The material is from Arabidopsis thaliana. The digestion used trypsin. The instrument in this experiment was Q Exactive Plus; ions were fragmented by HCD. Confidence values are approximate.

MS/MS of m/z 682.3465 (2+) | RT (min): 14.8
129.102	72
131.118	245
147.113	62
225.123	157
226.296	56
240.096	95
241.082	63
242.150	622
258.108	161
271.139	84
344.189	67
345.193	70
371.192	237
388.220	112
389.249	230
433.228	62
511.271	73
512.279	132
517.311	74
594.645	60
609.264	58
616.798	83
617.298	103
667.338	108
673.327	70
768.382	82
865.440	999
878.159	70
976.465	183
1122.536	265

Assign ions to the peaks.
129.102: y1-H2O
147.113: y1
225.123: b2-NH3
240.096: internal-QE-H2O
242.150: b2
258.108: internal-QE
371.192: b3
389.249: y2
433.228: y6 2+
616.798: y9-H2O 2+
617.298: y9-NH3 2+
667.338: y4
768.382: y5
865.440: y6
976.465: y7-NH3
1122.536: y8

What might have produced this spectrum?
LQEQPTYDK[GG]K
ID confidence: very strong, 99%

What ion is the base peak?
Assignment for m/z 865.440: y6, i.e. the last 6 residues (PTYDKK), charge 1+.

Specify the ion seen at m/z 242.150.
At m/z 242.150 the ion is b2, which denotes the first 2 residues (LQ), charge 1+.